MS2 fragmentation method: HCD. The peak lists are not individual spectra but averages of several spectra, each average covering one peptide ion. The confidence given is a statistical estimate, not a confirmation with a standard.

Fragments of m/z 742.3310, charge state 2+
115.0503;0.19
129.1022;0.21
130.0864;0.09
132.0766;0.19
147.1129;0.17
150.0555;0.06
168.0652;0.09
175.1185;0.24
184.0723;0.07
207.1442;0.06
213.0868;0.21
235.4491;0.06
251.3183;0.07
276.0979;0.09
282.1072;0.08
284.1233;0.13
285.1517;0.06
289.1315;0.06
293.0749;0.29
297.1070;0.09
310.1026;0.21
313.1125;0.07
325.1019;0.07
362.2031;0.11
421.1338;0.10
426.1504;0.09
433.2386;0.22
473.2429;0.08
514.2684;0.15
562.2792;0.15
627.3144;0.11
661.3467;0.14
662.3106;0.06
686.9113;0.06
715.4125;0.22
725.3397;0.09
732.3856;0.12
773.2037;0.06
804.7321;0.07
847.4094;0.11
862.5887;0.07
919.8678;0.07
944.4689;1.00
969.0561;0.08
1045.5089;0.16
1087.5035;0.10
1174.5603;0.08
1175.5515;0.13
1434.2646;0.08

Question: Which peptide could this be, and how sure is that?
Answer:
1) NY[+31.9898]ETPDAVEASQK, 0.99

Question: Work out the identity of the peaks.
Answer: y9 = 944.4689, b2-NH3 = 293.0749, y4 = 433.2386, b2 = 310.1026, internal-PD = 213.0868, y1-H2O = 129.1022, y1 = 147.1129, y10 = 1045.5089, y5 = 562.2792, y6 = 661.3467, internal-PDA = 284.1233, y7 = 732.3856, y8 = 847.4094, y3 = 362.2031, b3-H2O = 421.1338, y1-NH3 = 130.0864, internal-Y[+31.9898]E-CO = 297.1070, internal-Y[+31.9898]ET = 426.1504, y11 = 1174.5603, a2 = 282.1072, internal-Y[+31.9898]E = 325.1019